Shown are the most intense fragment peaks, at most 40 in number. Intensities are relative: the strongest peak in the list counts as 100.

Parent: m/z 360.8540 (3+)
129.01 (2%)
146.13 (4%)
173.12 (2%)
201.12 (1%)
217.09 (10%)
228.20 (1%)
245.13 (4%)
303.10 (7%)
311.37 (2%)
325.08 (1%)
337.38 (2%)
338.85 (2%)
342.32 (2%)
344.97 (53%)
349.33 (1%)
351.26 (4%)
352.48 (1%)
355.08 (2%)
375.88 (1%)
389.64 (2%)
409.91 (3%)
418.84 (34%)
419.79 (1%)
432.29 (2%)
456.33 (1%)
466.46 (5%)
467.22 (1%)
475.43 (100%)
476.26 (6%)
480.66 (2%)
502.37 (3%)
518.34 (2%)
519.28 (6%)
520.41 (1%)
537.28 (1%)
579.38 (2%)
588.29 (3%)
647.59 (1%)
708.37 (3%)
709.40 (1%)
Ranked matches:
1. MLKEFEQR, near certain, 99%
Mods: none; Molecular formula: C47H77N13O14S; Error: -3.0 ppm; Bonds covered: 6 of 7; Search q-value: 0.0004; Species: Bacillus subtilis
Ion assignments: {"475.43": "y7(2+)", "418.84": "y6(2+)", "217.09": "a2 or y3(2+)", "303.10": "y2", "466.46": "y7-18(2+)", "245.13": "b2", "409.91": "y6-18(2+)", "708.37": "y5", "502.37": "b4", "432.29": "y3", "709.40": "y5 iso1"}

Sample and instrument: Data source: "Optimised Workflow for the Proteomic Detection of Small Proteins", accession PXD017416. The analysed material came from Bacillus subtilis subsp. subtilis str. 168. Sample conditions: strain: 168 trp+; material: cells (intracellular proteins); extract: Arg-C digest; method: LTQ Orbitrap Elite, CID. Precursors were fragmented using CID. Fragment m/z values are accurate only to about 0.5.